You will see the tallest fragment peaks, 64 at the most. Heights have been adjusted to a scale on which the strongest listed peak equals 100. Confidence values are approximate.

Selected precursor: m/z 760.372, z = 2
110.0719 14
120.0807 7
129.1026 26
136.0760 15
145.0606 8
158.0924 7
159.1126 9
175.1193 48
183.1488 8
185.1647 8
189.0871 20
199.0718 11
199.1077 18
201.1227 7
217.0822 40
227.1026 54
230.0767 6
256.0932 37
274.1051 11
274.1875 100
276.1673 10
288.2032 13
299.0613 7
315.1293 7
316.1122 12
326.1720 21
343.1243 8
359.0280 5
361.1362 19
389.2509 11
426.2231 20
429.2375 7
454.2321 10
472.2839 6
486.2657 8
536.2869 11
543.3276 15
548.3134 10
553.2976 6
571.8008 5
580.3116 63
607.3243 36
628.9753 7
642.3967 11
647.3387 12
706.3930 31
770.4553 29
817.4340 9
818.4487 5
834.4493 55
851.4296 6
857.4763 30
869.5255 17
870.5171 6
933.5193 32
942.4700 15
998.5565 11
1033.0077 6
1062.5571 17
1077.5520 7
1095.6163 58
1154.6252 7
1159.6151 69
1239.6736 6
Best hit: DTGSPEVQVAM[+15.9949]LTR (very high, 99%)
Modified residues: oxidation on M11
Calculated mass: 1518.7348 Da
Bonds covered: 12 of 13
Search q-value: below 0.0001
Protein match: Small ribosomal subunit protein uS15 (rpsO, Q0RDT0)
Position in protein: 21-34
Fragment matches: 145.06 (internal GS), 158.09 (y1-17), 175.12 (y1), 189.09 (a2), 199.07 (b2-18), 199.11 (internal PE-28), 217.08 (b2), 227.10 (internal PE), 256.09 (b3-18), 274.11 (b3), 276.17 (y2), 326.17 (internal PEV), 343.12 (b4-18), 361.14 (b4), 389.25 (y3), 454.23 (internal PEVQ), 536.29 (y4), 543.33 (y5-64), 548.31 (y10-64(2+)), 553.30 (internal PEVQV), 571.80 (y10-17(2+)), 580.31 (y10(2+)), 607.32 (y5), 642.40 (y6-64), 706.39 (y6), 770.46 (y7-64), 834.45 (y7), 869.53 (y8-64), 933.52 (y8), 1062.56 (y9), 1095.62 (y10-64), 1159.62 (y10), 1239.67 (y12-64)

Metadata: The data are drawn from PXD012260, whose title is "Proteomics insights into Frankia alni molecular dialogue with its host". Source species: Frankia alni ACN14a. Sample conditions: strain: ACN14a. The digesting enzyme was trypsin. The data come from Q Exactive.